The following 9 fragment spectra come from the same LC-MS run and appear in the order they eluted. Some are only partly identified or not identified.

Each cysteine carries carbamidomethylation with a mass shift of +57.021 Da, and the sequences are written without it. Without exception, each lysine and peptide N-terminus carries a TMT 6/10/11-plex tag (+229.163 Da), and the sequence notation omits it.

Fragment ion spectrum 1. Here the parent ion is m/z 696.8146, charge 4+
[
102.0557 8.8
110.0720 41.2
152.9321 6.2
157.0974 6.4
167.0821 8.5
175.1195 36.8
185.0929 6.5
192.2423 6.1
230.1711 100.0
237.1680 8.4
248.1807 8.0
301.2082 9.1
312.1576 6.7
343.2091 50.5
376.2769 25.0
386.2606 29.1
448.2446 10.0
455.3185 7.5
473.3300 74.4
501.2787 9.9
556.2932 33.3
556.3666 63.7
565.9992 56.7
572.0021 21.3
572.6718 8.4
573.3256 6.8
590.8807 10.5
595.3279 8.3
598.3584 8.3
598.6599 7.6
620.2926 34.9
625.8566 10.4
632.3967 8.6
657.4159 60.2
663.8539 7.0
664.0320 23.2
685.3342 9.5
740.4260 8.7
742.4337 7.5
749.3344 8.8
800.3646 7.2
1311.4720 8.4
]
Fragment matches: y(1) = 376.2769 | y(2) = 473.3300 | y(2)++ = 237.1680 | y(4) = 657.4159 | y(6)++ = 556.3666 | b(1) = 301.2082 | b(2) = 448.2446 | b(4) = 620.2926 | b(5) = 749.3344 | y(2)-H2O = 455.3185 | y(7)-H3PO4++ = 590.8807 | y(10)-H3PO4++ = 742.4337 | b(4)-CH4SO = 556.2932 | b(5)-CH4SO = 685.3342 | b(6)-CH4SO = 800.3646 | Imm-E = 102.0557 | whole tag = 230.1711
Peptide matches:
* AM[+15.9949]GDEDS[+79.9663]GDSDTS[+79.9663]PKPSPK [moderate]
* AM[+15.9949]GDEDSGDS[+79.9663]DTS[+79.9663]PKPSPK [very low]
* AM[+15.9949]GDEDS[+79.9663]GDS[+79.9663]DTSPKPSPK [very low]
The doubt is over which residue is modified.

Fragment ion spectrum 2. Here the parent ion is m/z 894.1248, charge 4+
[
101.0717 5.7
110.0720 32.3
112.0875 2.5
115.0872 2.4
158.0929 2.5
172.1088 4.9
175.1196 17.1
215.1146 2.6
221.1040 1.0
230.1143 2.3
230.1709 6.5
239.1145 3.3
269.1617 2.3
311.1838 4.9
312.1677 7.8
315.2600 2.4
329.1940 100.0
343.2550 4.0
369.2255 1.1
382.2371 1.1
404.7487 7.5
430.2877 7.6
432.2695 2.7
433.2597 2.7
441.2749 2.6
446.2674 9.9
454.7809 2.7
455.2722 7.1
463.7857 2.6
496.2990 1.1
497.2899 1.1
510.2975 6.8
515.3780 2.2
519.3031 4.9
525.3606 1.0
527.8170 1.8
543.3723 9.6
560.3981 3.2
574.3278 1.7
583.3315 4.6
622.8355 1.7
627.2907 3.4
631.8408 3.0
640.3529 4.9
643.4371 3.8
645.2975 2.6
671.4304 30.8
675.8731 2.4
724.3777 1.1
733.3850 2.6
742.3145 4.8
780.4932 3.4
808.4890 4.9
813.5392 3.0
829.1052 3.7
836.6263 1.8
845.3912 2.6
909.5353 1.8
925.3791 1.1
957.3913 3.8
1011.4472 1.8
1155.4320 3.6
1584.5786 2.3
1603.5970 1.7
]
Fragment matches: y(1) = 175.1196 | y(3) = 329.1940 | b(1) = 343.2550 | b(2) = 430.2877 | b(3) = 543.3723 | b(4) = 671.4304 | b(5) = 808.4890 | b(5)++ = 404.7487 | b(6) = 909.5353 | b(6)++ = 455.2722 | b(7)++ = 519.3031 | b(8)++ = 583.3315 | b(9)++ = 640.3529 | b(10)++ = 675.8731 | b(11)++ = 733.3850 | y(1)-NH3 = 158.0929 | y(2)-NH3 = 215.1146 | y(3)-H2O = 311.1838 | y(3)-NH3 = 312.1677 | y(7)-H3PO4 = 627.2907 | y(8)-H3PO4 = 742.3145 | b(3)-H2O = 525.3606 | b(6)-H2O++ = 446.2674 | b(7)-H2O++ = 510.2975 | b(8)-H2O++ = 574.3278 | b(9)-NH3++ = 631.8408 | b(11)-H2O++ = 724.3777 | a(1) = 315.2600 | a(3) = 515.3780 | a(4) = 643.4371 | a(5) = 780.4932 | internal HT-H2O = 221.1040 | internal TQ = 230.1143 | internal HT = 239.1145 | Imm-Q = 101.0717 | Imm-H = 110.0720 | Imm-R-NH3 = 112.0875 | whole tag = 230.1709
Peptide matches:
* LSLQHTQQNADGQEDGESERNS[+79.9663]DGS[+79.9663]GDPGR [low]
* LSLQHTQQNADGQEDGES[+79.9663]ERNS[+79.9663]DGSGDPGR [very low]
* LSLQHTQQNADGQEDGES[+79.9663]ERNSDGS[+79.9663]GDPGR [very low]
The doubt is over which residue is modified.

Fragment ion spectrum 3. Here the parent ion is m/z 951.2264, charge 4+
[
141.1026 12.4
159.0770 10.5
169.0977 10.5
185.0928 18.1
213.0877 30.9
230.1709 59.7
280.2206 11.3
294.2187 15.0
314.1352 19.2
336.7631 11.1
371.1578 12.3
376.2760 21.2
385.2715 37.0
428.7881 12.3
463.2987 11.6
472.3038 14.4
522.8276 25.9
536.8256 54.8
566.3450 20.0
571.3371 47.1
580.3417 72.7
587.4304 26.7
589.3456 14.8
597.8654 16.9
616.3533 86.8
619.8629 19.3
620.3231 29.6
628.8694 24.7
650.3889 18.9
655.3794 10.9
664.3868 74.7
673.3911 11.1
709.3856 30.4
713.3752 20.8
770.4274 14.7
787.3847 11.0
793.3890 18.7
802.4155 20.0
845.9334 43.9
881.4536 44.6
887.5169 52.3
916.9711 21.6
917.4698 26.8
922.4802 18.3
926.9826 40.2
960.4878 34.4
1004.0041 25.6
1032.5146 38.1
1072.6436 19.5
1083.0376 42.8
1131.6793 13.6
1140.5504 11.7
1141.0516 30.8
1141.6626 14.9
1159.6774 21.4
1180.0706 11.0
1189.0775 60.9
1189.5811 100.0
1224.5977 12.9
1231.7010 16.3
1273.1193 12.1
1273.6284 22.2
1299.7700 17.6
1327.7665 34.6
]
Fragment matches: y(1) = 376.2760 | y(6) = 887.5169 | y(9) = 1231.7010 | y(9)++ = 616.3533 | y(11)++ = 709.3856 | y(13)++ = 802.4155 | y(14)++ = 845.9334 | y(15)++ = 881.4536 | y(16)++ = 916.9711 | y(17)++ = 960.4878 | y(18)++ = 1004.0041 | y(19)++ = 1032.5146 | y(20)++ = 1083.0376 | y(21)++ = 1140.5504 | y(22)++ = 1189.0775 | y(23)++ = 1224.5977 | y(24)++ = 1273.1193 | b(1) = 587.4304 | b(1)++ = 294.2187 | b(9)++ = 713.3752 | y(22)-H2O++ = 1180.0706 | b(3)-H3PO4++ = 385.2715 | b(4)-H3PO4++ = 428.7881 | b(5)-H3PO4++ = 472.3038 | b(6)-H3PO4 = 1072.6436 | b(6)-H3PO4++ = 536.8256 | b(7)-H3PO4 = 1159.6774 | b(7)-H3PO4++ = 580.3417 | b(7)-H2O++ = 620.3231 | b(8)-H3PO4++ = 628.8694 | b(9)-H3PO4 = 1327.7665 | b(9)-H3PO4++ = 664.3868 | b(11)-H3PO4++ = 770.4274 | internal PA-CO = 141.1026 | internal TG = 159.0770 | internal PA = 169.0977 | internal SP = 185.0928 | internal PD = 213.0877 | internal ESP = 314.1352 | internal PDTG = 371.1578 | whole tag = 230.1709 | y(16)++ isotope = 917.4698 | y(21)++ isotope = 1141.0516 | y(22)++ isotope = 1189.5811 | y(24)++ isotope = 1273.6284
Peptide matches:
* KLS[+79.9663]SSESPAPDTGSSAASGEADTSRPGTQQK [high]
* KLSS[+79.9663]SESPAPDTGSSAASGEADTSRPGTQQK [very low]
The doubt is over which residue is modified.
Modified residues: phosphorylation on S3; Molecular formula: C145[13C]12H261N41[15N]3O62P; Calculated mass: 3800.8674 Da; Order not fixed by the main ion series: L2-S7, G19-E20, A21-D22, T23-R25, P26-Q30

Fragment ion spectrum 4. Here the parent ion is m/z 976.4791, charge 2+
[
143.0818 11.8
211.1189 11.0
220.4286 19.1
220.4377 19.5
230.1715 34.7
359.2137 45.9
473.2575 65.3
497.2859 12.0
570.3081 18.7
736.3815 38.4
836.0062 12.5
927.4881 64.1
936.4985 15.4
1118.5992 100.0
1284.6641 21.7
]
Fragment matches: y(4) = 497.2859 | y(11) = 1118.5992 | b(1) = 359.2137 | b(2) = 473.2575 | b(3) = 570.3081 | y(13)-H3PO4 = 1284.6641 | b(5)-H3PO4 = 736.3815 | parent-H3PO4++ = 927.4881 | internal AA = 143.0818 | whole tag = 230.1715
Peptide matches:
* ENPPS[+79.9663]PPTSPAAPQPR [high]
Modified residues: phosphorylation on S5; Molecular formula: C79[13C]4H132N22[15N]O29P; Calculated mass: 1950.9403 Da; Order not fixed by the main ion series: P4-S5, P6-A12, P13-R16

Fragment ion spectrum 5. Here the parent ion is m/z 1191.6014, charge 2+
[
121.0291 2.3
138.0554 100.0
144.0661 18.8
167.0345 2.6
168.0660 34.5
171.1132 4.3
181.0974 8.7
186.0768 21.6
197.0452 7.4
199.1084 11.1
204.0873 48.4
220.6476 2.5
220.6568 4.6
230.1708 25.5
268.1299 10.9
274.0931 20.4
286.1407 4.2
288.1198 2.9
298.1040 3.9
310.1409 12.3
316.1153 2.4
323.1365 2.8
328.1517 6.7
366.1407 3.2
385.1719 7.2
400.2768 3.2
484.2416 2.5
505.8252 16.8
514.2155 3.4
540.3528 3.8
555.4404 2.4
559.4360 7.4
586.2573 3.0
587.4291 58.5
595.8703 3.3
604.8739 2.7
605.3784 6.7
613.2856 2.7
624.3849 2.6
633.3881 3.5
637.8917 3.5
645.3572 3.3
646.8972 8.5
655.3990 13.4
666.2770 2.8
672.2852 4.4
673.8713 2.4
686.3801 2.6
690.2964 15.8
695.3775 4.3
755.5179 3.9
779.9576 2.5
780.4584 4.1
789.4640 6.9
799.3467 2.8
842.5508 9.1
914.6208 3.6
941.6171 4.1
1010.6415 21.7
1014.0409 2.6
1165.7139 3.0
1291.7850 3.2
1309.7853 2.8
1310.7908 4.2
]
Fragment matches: y(7) = 690.2964 | b(1) = 587.4291 | b(3) = 755.5179 | b(4) = 842.5508 | b(5) = 941.6171 | y(3)-H2O = 288.1198 | y(7)-H2O = 672.2852 | b(6)-H3PO4 = 1010.6415 | b(9)-H3PO4 = 1309.7853 | b(9)-H3PO4++ = 655.3990 | b(9)-H2O++ = 695.3775 | a(1) = 559.4360 | internal PTS-H2O = 268.1299 | internal PTS = 286.1407 | internal EGE-H2O = 298.1040 | internal PTE-H2O = 310.1409 | internal EGE = 316.1153 | internal PTE = 328.1517 | internal PTEG = 385.1719 | internal PTSPT = 484.2416 | internal PTEGE = 514.2155 | internal PTSPTE = 613.2856 | whole tag = 230.1708 | b(9)-H3PO4 isotope = 1310.7908
Peptide matches:
* KPASVS[+79.9663]PTTPTSPTEGEAS [high]
Modified residues: phosphorylation on S6; Molecular formula: C93[13C]8H167N22[15N]2O39P; Calculated mass: 2381.1769 Da; Order not fixed by the main ion series: P2-A3, S6-S12, P13-S19

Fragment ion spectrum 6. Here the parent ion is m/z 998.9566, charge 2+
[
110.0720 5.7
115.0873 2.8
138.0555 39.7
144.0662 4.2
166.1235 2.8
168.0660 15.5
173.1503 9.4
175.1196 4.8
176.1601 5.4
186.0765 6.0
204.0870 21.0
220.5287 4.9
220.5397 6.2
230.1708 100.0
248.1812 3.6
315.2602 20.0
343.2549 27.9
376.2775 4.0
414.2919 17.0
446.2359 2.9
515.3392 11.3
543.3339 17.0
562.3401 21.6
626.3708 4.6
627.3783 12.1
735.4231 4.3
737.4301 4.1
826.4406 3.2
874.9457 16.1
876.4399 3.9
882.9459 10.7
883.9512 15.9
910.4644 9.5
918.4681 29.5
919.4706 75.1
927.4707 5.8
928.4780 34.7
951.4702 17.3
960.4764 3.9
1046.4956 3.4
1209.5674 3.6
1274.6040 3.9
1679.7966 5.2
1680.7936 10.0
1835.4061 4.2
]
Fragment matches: y(3) = 562.3401 | b(1) = 343.2549 | b(2) = 414.2919 | b(3) = 543.3339 | y(9)-H3PO4 = 1046.4956 | y(10)-H3PO4 = 1209.5674 | b(4)-CH4SO = 626.3708 | a(1) = 315.2602 | a(3) = 515.3392 | whole tag = 230.1708
Peptide matches:
* LAEM[+15.9949]YGGGES[+79.9663]DKDA [very high]
Modified residues: oxidation on M4 and phosphorylation on S10; Molecular formula: C75[13C]8H132N17[15N]2O33PS; Calculated mass: 1995.8902 Da; Order not fixed by the main ion series: M4-D11, K12-A14

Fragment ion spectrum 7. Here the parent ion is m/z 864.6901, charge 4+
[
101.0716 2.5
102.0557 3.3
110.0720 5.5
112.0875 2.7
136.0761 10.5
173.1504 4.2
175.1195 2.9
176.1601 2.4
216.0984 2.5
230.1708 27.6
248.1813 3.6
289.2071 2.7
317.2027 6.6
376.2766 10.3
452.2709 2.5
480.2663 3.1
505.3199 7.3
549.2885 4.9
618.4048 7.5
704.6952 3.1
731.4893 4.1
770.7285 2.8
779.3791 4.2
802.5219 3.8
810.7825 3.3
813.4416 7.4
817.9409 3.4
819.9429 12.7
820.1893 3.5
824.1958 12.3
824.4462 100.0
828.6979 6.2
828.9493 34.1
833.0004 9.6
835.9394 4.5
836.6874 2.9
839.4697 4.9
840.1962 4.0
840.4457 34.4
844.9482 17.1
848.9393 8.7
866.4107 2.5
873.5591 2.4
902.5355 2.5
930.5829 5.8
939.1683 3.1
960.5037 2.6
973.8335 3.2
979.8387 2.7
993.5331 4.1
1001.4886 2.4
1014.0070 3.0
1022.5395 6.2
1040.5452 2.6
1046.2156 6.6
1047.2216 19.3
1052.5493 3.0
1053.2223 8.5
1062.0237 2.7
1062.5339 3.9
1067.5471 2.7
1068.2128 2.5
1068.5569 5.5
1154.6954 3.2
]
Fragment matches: y(1) = 376.2766 | y(2) = 505.3199 | y(3) = 618.4048 | y(4) = 731.4893 | y(5) = 802.5219 | y(6) = 873.5591 | b(1) = 317.2027 | b(2) = 480.2663 | y(9)-CH4SO = 1154.6954 | b(3)-H3PO4 = 549.2885 | b(5)-H3PO4 = 779.3791 | b(6)-H3PO4 = 866.4107 | a(1) = 289.2071 | a(2) = 452.2709 | parent-H3PO4++++ = 840.1962 | Imm-Q = 101.0716 | Imm-E = 102.0557 | Imm-R-NH3 = 112.0875 | Imm-Y = 136.0761 | whole tag = 230.1708
Peptide matches:
* SYS[+79.9663]TESYGASQTRPVSARPTM[+15.9949]AALLEK [moderate]
* SYST[+79.9663]ESYGASQTRPVSARPTM[+15.9949]AALLEK [very low]
The doubt is over which residue is modified.

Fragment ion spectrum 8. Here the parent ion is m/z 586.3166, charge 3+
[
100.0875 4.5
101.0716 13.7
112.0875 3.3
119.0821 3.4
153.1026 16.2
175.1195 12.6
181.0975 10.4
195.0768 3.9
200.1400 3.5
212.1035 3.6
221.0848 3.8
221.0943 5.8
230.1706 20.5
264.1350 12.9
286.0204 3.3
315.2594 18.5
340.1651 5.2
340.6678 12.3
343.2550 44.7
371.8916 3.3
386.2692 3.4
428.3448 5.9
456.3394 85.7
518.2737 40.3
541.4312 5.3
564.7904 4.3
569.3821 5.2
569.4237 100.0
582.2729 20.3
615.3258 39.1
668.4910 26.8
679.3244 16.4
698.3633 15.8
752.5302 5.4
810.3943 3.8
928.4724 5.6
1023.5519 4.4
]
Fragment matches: y(1) = 175.1195 | y(4) = 582.2729 | y(5) = 679.3244 | y(5)++ = 340.1651 | b(1) = 343.2550 | b(2) = 456.3394 | b(3) = 569.4237 | b(4) = 668.4910 | y(4)-CH4SO = 518.2737 | y(5)-CH4SO = 615.3258 | a(1) = 315.2594 | a(2) = 428.3448 | a(3) = 541.4312 | Imm-Q = 101.0716 | Imm-R-NH3 = 112.0875 | whole tag = 230.1706
Peptide matches:
* ILIVTQT[+79.9663]PPYM[+15.9949]R [high]
* ILIVT[+79.9663]QTPPYM[+15.9949]R [very low]
The doubt is over which residue is modified.
Modified residues: phosphorylation on T7 and oxidation on M11; Molecular formula: C74[13C]4H131N17[15N]O23PS; Calculated mass: 1755.9197 Da; Order not fixed by the main ion series: T5-T7, P9-M11

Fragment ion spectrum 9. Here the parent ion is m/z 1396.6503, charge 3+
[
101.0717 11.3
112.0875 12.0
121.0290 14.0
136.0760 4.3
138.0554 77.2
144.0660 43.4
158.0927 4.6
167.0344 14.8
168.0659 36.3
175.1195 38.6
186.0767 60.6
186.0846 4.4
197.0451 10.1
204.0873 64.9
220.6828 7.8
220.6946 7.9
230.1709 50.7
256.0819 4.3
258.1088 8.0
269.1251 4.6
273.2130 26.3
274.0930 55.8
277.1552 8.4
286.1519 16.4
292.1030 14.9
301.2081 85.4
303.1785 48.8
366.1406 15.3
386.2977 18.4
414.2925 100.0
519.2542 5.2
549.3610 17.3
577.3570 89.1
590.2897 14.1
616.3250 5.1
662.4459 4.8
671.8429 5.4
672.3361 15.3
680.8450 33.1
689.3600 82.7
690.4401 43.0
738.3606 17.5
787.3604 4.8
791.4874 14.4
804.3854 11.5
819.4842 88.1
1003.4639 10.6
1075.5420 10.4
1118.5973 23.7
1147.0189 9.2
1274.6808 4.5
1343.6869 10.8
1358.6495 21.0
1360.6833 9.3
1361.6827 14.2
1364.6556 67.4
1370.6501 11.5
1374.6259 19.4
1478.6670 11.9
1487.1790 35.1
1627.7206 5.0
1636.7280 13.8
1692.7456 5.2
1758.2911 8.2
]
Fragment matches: y(1) = 175.1195 | y(2) = 303.1785 | y(4) = 519.2542 | y(5) = 590.2897 | y(6) = 689.3600 | y(7) = 804.3854 | y(10) = 1075.5420 | y(11)++ = 616.3250 | y(12) = 1360.6833 | y(12)++ = 680.8450 | y(13)++ = 738.3606 | b(1) = 301.2081 | b(2) = 414.2925 | b(3) = 577.3570 | b(4) = 690.4401 | b(5) = 819.4842 | b(8) = 1118.5973 | b(10) = 1274.6808 | y(1)-NH3 = 158.0927 | y(2)-NH3 = 286.1519 | y(6)-NH3 = 672.3361 | y(7)-NH3 = 787.3604 | y(12)-H2O++ = 671.8429 | b(28)-NH3++ = 1627.7206 | a(1) = 273.2130 | a(2) = 386.2977 | a(3) = 549.3610 | a(4) = 662.4459 | a(5) = 791.4874 | internal QE = 258.1088 | internal LY = 277.1552 | Imm-Q = 101.0717 | Imm-R-NH3 = 112.0875 | Imm-Y = 136.0760 | whole tag = 230.1709 | y(12) isotope = 1361.6827
Peptide matches:
* ALYLEPSDGVS[+79.9663]PTQETGEAQSQDDERSALDVASEQR [low]
* ALYLEPSDGVSPTQETGEAQS[+79.9663]QDDERSALDVASEQR [very low]
* ALYLEPSDGVSPT[+79.9663]QETGEAQSQDDERSALDVASEQR [very low]
* ALYLEPSDGVSPTQET[+79.9663]GEAQSQDDERSALDVASEQR [very low]
The doubt is over which residue is modified.

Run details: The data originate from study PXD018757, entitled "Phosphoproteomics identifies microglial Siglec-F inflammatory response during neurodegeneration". Derived from Mus musculus. The sample: method: TMT labelled, phosphopeptide enrichment, LC-MS/MS. Protease for the digest: trypsin. Ion dissociation was performed by HCD.